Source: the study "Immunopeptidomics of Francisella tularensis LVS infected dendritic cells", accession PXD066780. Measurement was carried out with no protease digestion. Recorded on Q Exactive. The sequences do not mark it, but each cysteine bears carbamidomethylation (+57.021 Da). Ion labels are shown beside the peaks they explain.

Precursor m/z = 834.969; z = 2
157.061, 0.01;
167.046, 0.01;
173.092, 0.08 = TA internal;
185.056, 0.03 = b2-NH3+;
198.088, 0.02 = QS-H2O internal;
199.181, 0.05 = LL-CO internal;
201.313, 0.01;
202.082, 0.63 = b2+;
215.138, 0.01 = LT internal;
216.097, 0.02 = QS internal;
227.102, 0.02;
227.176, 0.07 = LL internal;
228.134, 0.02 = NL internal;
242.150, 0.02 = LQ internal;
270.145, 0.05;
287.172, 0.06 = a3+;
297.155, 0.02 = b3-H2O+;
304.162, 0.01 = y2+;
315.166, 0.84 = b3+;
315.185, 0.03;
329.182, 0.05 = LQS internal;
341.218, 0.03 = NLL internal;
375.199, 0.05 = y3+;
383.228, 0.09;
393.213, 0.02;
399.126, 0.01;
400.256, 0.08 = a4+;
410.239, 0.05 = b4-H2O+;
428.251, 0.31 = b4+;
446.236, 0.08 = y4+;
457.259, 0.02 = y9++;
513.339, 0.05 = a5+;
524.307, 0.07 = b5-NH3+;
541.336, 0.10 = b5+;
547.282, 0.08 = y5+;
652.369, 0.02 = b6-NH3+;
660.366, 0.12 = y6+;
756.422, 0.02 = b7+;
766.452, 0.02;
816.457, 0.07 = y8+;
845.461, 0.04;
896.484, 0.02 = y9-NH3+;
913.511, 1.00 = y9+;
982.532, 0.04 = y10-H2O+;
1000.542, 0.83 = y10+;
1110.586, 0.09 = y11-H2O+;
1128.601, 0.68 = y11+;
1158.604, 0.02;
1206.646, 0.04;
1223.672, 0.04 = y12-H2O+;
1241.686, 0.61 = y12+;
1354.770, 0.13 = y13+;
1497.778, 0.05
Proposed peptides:
#1 SNLLLQSPGVLTAARE	99%
Mods: none; Calculated mass: 1667.9206 Da; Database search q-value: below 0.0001; Protein: Protein EVI2A (Evi2a, P20934); Species: Mus musculus; Order taken from the database: S1-N2, G9-V10, R15-E16